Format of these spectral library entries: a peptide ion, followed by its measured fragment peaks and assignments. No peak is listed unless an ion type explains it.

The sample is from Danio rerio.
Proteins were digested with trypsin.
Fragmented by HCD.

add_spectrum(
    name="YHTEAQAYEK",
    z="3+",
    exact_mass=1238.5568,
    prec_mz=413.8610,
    peakList=[(129.103, 100, "y(1)-H2O"), (130.087, 31, "y(1)-NH3"), (136.076, 58, "immonium Y"), (147.113, 41, "y(1)"), (207.114, 13, "int. AY-CO"), (235.108, 9, "int. AY"), (258.146, 34, "y(2)-H2O"), (276.156, 22, "y(2)"), (301.130, 52, "b(2)"), (384.168, 11, "b(3)-H2O"), (402.178, 19, "b(3)"), (439.221, 21, "y(3)"), (510.257, 36, "y(4)"), (513.209, 13, "b(4)-H2O"), (531.221, 20, "b(4)"), (584.248, 8, "b(5)-H2O"), (602.258, 13, "b(5)"), (621.290, 31, "y(5)-NH3")]
)
How sure: 99%

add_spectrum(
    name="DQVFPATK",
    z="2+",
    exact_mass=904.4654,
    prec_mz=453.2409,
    peakList=[(120.081, 15, "immonium F"), (129.103, 7, "y(1)-H2O"), (130.087, 4, "y(1)-NH3"), (147.113, 8, "y(1)"), (169.098, 9, "int. PA"), (216.099, 7, "a(2)"), (217.134, 4, "int. FP-CO"), (219.150, 4, "int. VF-CO"), (226.083, 10, "b(2)-H2O"), (227.067, 22, "b(2)-NH3"), (230.151, 7, "y(2)-H2O"), (244.093, 70, "b(2)"), (245.129, 5, "int. FP"), (247.145, 4, "int. VF"), (248.161, 24, "y(2)"), (270.145, 14, "int. PAT"), (316.166, 4, "int. FPA"), (319.198, 11, "y(3)"), (326.135, 4, "b(3)-NH3"), (343.162, 7, "b(3)"), (386.722, 5, "y(7)-H2O 2+"), (398.241, 10, "y(4)-H2O"), (416.251, 100, "y(4)"), (417.214, 4, "int. FPAT"), (545.309, 10, "y(5)-H2O"), (563.320, 49, "y(5)"), (662.389, 32, "y(6)"), (773.421, 10, "y(7)-NH3")]
)
How sure: 99%

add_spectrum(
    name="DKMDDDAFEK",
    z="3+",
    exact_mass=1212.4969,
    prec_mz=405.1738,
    peakList=[(129.103, 100, "y(1)-H2O"), (130.087, 47, "y(1)-NH3"), (147.113, 81, "y(1)"), (226.119, 24, "b(2)-H2O"), (244.130, 17, "b(2)"), (258.145, 52, "y(2)-H2O"), (276.156, 29, "y(2)"), (375.170, 12, "b(3)"), (423.225, 53, "y(3)"), (490.198, 25, "b(4)"), (494.262, 27, "y(4)"), (605.226, 21, "b(5)"), (720.253, 21, "b(6)")]
)
How sure: 99%

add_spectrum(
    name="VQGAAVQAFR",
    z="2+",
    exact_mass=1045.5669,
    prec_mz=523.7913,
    peakList=[(158.093, 2, "y(1)-NH3"), (175.119, 10, "y(1)"), (186.088, 3, "int. QG"), (200.103, 3, "int. QA"), (200.140, 3, "a(2)"), (211.108, 12, "b(2)-NH3"), (228.135, 16, "b(2)"), (257.125, 3, "int. QGA"), (285.156, 6, "b(3)"), (299.172, 4, "int. AVQ"), (322.188, 3, "y(2)"), (393.225, 6, "y(3)"), (504.257, 3, "y(4)-NH3"), (521.284, 14, "y(4)"), (620.353, 13, "y(5)"), (691.391, 17, "y(6)"), (762.428, 10, "y(7)"), (819.449, 100, "y(8)"), (930.481, 14, "y(9)-NH3"), (947.509, 5, "y(9)")]
)
How sure: 99%

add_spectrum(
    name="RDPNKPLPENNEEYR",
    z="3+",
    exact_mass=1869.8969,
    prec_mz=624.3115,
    peakList=[(175.119, 13, "y(1)"), (183.150, 20, "int. PL-CO"), (199.108, 10, "int. PE-CO"), (211.145, 10, "int. PL"), (227.103, 8, "int. PE"), (272.136, 29, "b(2)"), (297.654, 12, "b(5)-NH3 2+"), (338.184, 19, "y(2)"), (346.182, 6, "b(6)-NH3 2+"), (354.694, 18, "b(6) 2+"), (411.237, 21, "b(7) 2+"), (467.229, 6, "y(3)"), (483.233, 15, "b(4)"), (517.218, 5, "y(8)-NH3 2+"), (525.729, 32, "y(8) 2+"), (594.299, 9, "b(5)-NH3"), (611.328, 41, "b(5)"), (618.630, 5, "prec-NH3 3+"), (710.315, 8, "y(5)"), (793.467, 18, "a(7)"), (807.327, 5, "y(6)-NH3"), (821.466, 21, "b(7)"), (824.357, 22, "y(6)"), (935.387, 4, "y(7)-H2O"), (953.398, 19, "y(7)"), (1033.432, 7, "y(8)-NH3"), (1050.451, 100, "y(8)"), (1163.534, 11, "y(9)"), (1260.586, 16, "y(10)")]
)
How sure: 90%

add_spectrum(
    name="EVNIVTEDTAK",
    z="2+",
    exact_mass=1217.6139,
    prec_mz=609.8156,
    peakList=[(129.103, 13, "y(1)-H2O"), (130.086, 5, "y(1)-NH3"), (147.113, 14, "y(1)"), (200.140, 33, "y(2)-H2O"), (201.124, 75, "a(2)"), (211.108, 23, "b(2)-H2O"), (214.119, 5, "int. VN"), (218.151, 11, "y(2)"), (228.135, 13, "int. NI"), (229.119, 18, "b(2)"), (319.198, 14, "y(3)"), (325.151, 48, "b(3)-H2O"), (327.203, 5, "int. VNI"), (343.162, 28, "b(3)"), (346.125, 7, "int. TED"), (428.250, 6, "int. NIVT"), (434.226, 16, "y(4)"), (438.237, 7, "b(4)-H2O"), (563.268, 11, "y(5)"), (646.306, 5, "y(6)-H2O"), (664.316, 74, "y(6)"), (745.372, 7, "y(7)-H2O"), (763.385, 100, "y(7)"), (876.470, 19, "y(8)"), (990.512, 34, "y(9)")]
)
How sure: 99%